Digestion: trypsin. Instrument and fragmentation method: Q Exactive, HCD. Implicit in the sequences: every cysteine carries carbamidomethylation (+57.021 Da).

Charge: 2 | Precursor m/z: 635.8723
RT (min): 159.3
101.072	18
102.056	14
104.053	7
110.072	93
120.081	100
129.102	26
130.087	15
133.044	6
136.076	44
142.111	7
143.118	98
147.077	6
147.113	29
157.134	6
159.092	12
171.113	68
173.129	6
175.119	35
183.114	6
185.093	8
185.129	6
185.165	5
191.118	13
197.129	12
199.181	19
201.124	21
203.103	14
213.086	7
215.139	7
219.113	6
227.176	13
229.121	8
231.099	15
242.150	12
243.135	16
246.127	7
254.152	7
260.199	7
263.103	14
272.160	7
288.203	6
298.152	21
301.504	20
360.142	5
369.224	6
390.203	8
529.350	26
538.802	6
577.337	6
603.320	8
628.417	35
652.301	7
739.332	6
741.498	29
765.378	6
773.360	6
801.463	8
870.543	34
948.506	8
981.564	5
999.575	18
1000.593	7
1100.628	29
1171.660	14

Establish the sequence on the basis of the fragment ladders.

Precursor neutral mass is 1269.730 Da (m/z 635.8723, charge state 2+).

y ladder, starting at 19.018 for water plus a proton, read from the C-terminus:
y1 175.119: +156.101 = R
y2 288.203: +113.084 = L/I
y4 529.350: +241.147 = tentatively L/I + Q, order unknown
y5 628.417: +99.067 = V
y6 741.498: +113.081 = L/I
y7 870.543: +129.045 = E
y8 999.575: +129.032 = E
y9 1100.628: +101.053 = T
y10 1171.660: +71.032 = A
The whole peptide (MH+) lies 99.08 above the last y ion, matching V

b ladder, read from the N-terminal end, beginning with a proton (1.007):
b2 171.113: +170.106 = tentatively A + V, or G + L/I, order unknown
b3 272.160: +101.047 = T

That gives VATEELV[241.147 Da]LR; these steps do not settle the rest. Read L as L or I.

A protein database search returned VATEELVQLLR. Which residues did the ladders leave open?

QL accounts for the 241.147 gap (calc. 241.143).
Total: 1269.729 Da calculated, 1269.730 Da from the precursor.

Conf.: 99%
Fragment annotation: 101.072 is immonium Q, 102.056 is immonium E, 143.118 is a2, 171.113 is b2, 175.119 is y1, 254.152 is b3-H2O, 272.160 is b3, 288.203 is y2, 360.142 is internal-TEE, 529.350 is y4, 577.337 is y10-H2O++, 628.417 is y5, 741.498 is y6, 870.543 is y7, 981.564 is y8-H2O, 999.575 is y8, 1100.628 is y9, 1171.660 is y10